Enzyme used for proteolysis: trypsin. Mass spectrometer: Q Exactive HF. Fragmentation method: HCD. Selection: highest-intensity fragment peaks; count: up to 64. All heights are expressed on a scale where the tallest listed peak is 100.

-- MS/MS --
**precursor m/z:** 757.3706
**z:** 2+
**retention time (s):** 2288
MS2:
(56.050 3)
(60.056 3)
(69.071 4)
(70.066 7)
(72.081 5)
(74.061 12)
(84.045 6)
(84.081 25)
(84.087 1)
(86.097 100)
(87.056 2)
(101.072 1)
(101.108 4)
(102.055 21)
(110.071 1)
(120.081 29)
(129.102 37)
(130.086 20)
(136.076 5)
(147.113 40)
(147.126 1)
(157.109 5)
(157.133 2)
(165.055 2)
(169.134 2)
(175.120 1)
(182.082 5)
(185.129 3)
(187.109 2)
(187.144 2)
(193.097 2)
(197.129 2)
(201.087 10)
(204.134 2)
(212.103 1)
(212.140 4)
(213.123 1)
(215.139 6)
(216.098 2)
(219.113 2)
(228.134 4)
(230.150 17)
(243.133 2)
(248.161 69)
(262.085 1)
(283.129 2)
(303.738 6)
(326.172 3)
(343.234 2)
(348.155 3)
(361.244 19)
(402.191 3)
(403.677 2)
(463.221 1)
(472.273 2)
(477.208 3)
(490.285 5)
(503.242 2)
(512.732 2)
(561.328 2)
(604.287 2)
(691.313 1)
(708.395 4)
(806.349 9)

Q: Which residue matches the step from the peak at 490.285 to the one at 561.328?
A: The residue matching the gap of 71.043 is alanine (A), residue mass 71.037.

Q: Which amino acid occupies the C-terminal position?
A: Lysine [K].

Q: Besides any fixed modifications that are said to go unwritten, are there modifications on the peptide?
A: Modifications to report: none.

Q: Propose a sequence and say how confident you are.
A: RNMTTSDFAEITK
Confidence: firm, 99%

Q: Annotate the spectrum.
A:
imm(T): 74.061
imm(E-H2O): 84.045
imm(K-NH3): 84.081
imm(L/I): 86.097
imm(N): 87.056
imm(K): 101.108
imm(E): 102.055
imm(F): 120.081
y1-H2O: 129.102
y1-NH3: 130.086
y1: 147.113
internal-IT-CO: 187.144
internal-IT-H2O: 197.129
internal-AE: 201.087
internal-IT: 215.139
internal-FA: 219.113
y2-H2O: 230.150
internal-EI: 243.133
y2: 248.161
y3-H2O: 343.234
internal-FAE: 348.155
y3: 361.244
b3: 402.191
b7++: 403.677
y4-H2O: 472.273
b8++: 477.208
y4: 490.285
b4: 503.242
b9++: 512.732
y5: 561.328
b5: 604.287
b6: 691.313
y6: 708.395
b7: 806.349

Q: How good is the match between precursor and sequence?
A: +1.6 ppm, based on a calculated m/z of 757.3694.